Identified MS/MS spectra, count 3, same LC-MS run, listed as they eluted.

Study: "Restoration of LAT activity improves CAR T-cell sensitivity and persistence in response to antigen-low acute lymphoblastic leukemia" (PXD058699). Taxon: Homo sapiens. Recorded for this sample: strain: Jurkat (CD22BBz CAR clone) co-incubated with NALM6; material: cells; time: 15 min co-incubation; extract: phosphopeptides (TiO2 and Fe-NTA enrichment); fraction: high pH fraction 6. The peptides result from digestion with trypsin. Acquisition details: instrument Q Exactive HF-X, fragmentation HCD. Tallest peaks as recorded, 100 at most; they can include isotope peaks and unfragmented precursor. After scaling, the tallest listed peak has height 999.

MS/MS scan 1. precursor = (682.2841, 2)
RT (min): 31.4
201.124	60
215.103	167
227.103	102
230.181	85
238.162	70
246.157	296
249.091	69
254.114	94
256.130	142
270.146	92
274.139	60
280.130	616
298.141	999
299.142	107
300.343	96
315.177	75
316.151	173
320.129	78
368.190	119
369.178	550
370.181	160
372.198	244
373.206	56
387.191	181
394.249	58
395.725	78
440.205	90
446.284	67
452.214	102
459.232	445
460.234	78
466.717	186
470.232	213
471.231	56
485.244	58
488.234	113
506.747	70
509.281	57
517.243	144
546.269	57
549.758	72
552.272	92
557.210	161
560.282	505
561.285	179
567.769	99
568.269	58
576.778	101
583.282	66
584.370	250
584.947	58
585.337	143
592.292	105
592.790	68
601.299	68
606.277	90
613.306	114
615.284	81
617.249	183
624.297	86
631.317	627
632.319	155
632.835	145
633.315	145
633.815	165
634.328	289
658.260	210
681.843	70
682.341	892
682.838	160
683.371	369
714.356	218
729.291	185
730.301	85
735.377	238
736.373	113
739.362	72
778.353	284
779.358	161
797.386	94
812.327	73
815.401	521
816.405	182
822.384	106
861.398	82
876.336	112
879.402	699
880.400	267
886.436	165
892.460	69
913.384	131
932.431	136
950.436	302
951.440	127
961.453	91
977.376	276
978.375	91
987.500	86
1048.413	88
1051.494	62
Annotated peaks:
| m/z | ion |
|---|---|
| 246.157 | y2+ |
| 557.210 | y5+ |
| 658.260 | y6+ |
| 729.291 | y7+ |
| 876.336 | y8+ |
| 977.376 | y9+ |
| 1048.413 | y10+ |
| 215.103 | b2+ |
| 316.151 | b3+ |
| 387.191 | b4+ |
| 488.234 | b5+ |
| 315.177 | y3-H3PO4+ |
| 372.198 | y4-H3PO4+ |
| 459.232 | y5-H3PO4+ |
| 560.282 | y6-H3PO4+ |
| 631.317 | y7-H3PO4+ |
| 778.353 | y8-H3PO4+ |
| 812.327 | y8-CH4SO+ |
| 879.402 | y9-H3PO4+ |
| 913.384 | y9-CH4SO+ |
| 440.205 | y9-H3PO4++ |
| 950.436 | y10-H3PO4+ |
| 1051.494 | y11-H3PO4+ |
| 576.778 | y12-H3PO4++ |
| 298.141 | b3-H2O+ |
| 369.178 | b4-H2O+ |
| 470.232 | b5-H2O+ |
| 249.091 | int(TM[Oxidation]) |
| 256.130 | int(TTA-H2O) |
| 274.139 | int(TTA) |
| 320.129 | int(ATM[Oxidation]) |
| 299.142 | b3-H2O+ isotope |
| 370.181 | b4-H2O+ isotope |
| 460.234 | y5-H3PO4+ isotope |
| 471.231 | b5-H2O+ isotope |
| 561.285 | y6-H3PO4+ isotope |
| 632.319 | y7-H3PO4+ isotope |
| 730.301 | y7+ isotope |
| 779.358 | y8-H3PO4+ isotope |
| 880.400 | y9-H3PO4+ isotope |
| 951.440 | y10-H3PO4+ isotope |
| 978.375 | y9+ isotope |
Best match: [Acetyl]-ATTATM[Oxidation]ATSGS[Phospho]AR [near certain, 98%]
Modifications: acetylation on the N-terminus, oxidation on M6 and phosphorylation on S11; Explained intensity: 52%; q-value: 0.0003; Taxon: Homo sapiens; Stretches of unproven order: A1-T2, S9-S11, A12-R13

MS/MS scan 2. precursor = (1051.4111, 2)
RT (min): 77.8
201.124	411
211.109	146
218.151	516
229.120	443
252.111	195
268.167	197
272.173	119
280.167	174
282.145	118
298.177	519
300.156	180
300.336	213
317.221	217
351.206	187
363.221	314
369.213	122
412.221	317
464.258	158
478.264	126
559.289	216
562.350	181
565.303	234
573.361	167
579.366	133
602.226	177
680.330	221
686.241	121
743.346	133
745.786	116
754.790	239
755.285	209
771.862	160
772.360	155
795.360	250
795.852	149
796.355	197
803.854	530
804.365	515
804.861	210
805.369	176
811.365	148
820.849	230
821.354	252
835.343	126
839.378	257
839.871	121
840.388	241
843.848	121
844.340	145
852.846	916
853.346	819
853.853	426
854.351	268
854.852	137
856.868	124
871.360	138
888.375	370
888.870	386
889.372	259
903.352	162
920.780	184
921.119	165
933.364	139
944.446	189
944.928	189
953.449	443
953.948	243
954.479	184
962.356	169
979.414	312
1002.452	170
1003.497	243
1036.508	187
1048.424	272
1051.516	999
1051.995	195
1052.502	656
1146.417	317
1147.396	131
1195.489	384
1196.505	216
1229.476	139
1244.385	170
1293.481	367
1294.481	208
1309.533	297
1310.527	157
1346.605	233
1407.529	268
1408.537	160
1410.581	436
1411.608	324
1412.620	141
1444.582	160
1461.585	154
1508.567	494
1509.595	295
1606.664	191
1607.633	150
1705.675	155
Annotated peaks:
| m/z | ion |
|---|---|
| 218.151 | y2+ |
| 317.221 | y3+ |
| 464.258 | y4+ |
| 565.303 | y5+ |
| 680.330 | y6+ |
| 795.360 | y7+ |
| 962.356 | y8+ |
| 1244.385 | y10+ |
| 229.120 | b2+ |
| 300.156 | b3+ |
| 979.414 | y9-H3PO4+ |
| 1146.417 | y10-H3PO4+ |
| 1293.481 | y11-H3PO4+ |
| 1407.529 | y12-H3PO4+ |
| 1508.567 | y13-H3PO4+ |
| 754.790 | y13-H3PO4++ |
| 1607.633 | y14-H3PO4+ |
| 852.846 | y15-H3PO4++ |
| 888.375 | y16-H3PO4++ |
| 211.109 | b2-H2O+ |
| 282.145 | b3-H2O+ |
| 478.264 | b5-H2O+ |
| 201.124 | a2+ |
| 268.167 | int(VAP) |
| 280.167 | int(PVT-H2O) |
| 298.177 | int(PVT) |
| 369.213 | int(APVT) |
| 412.221 | int(PVTN) |
| 559.289 | int(PVTNF) |
| 755.285 | y13-H3PO4++ isotope |
| 853.346 | y15-H3PO4++ isotope |
| 853.853 | y15-H3PO4++ 2nd isotope |
| 854.351 | y15-H3PO4++ 3rd isotope |
| 888.870 | y16-H3PO4++ isotope |
| 889.372 | y16-H3PO4++ 2nd isotope |
| 1294.481 | y11-H3PO4+ isotope |
| 1408.537 | y12-H3PO4+ isotope |
Best match: EVAPVTNFS[Phospho]DS[Phospho]DDTM[Oxidation]VAK [near certain, 99%]
Modifications: phosphorylation on S9, phosphorylation on S11 and oxidation on M15; Explained intensity: 44%; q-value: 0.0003; Taxon: Homo sapiens; Stretches of unproven order: E1-V2, P4-F8, S9-D10, A17-K18

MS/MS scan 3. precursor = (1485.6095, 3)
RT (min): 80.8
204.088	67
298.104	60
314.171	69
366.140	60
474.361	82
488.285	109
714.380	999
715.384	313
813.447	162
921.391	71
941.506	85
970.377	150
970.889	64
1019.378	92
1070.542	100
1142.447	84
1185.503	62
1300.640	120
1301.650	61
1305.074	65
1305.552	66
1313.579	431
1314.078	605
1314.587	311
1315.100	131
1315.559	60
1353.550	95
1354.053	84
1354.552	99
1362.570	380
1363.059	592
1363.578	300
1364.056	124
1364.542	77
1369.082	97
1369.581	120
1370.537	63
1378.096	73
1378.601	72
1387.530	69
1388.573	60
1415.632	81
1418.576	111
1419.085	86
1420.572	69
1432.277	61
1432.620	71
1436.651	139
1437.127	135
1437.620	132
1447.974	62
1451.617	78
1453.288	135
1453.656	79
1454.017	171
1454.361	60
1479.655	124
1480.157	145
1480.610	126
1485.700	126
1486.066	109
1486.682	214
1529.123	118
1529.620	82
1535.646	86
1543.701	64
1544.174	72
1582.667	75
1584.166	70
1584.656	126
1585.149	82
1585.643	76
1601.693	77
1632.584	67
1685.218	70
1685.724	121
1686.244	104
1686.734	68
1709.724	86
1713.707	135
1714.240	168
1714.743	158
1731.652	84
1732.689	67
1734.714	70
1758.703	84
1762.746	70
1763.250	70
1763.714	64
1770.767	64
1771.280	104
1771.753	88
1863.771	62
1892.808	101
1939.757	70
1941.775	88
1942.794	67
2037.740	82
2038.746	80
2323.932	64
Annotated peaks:
| m/z | ion |
|---|---|
| 488.285 | y4+ |
| 714.380 | y6+ |
| 813.447 | y7+ |
| 941.506 | y8+ |
| 1070.542 | y9+ |
| 1300.640 | y11+ |
| 1582.667 | y13+ |
| 1185.503 | y19++ |
| 1362.570 | y22++ |
| 1762.746 | y30++ |
| 1731.652 | b17+ |
| 1313.579 | y22-H3PO4++ |
| 1353.550 | y22-H2O++ |
| 1479.655 | y25-H3PO4++ |
| 1543.701 | y26-H3PO4++ |
| 1685.218 | y29-H3PO4++ |
| 1770.767 | y31-H3PO4++ |
| 1863.771 | y33-H3PO4++ |
| 298.104 | b3-H2O+ |
| 1939.757 | b19-NH3+ |
| 1370.537 | b25-H2O++ |
| 1529.123 | b28-H3PO4++ |
| 314.171 | int(EAL) |
| 715.384 | y6+ isotope |
| 1301.650 | y11+ isotope |
| 1314.078 | y22-H3PO4++ isotope |
| 1314.587 | y22-H3PO4++ 2nd isotope |
| 1315.100 | y22-H3PO4++ 3rd isotope |
| 1354.053 | y22-H2O++ isotope |
| 1354.552 | y22-H2O++ 2nd isotope |
| 1480.157 | y25-H3PO4++ isotope |
| 1529.620 | b28-H3PO4++ isotope |
| 1685.724 | y29-H3PO4++ isotope |
| 1763.250 | y30++ isotope |
| 1771.280 | y31-H3PO4++ isotope |
Best match: EADEEGGENGPADQGFQPQEEEEREDS[Phospho]DTEEQVPEALER [very likely, 95%]
Modifications: phosphorylation on S27; Explained intensity: 46%; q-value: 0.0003; Taxon: Homo sapiens; Stretches of unproven order: E1-N9, G10-Q17, P18-E20, E21-D26, S27-D28, T29-E30, P34-E35, A36-R39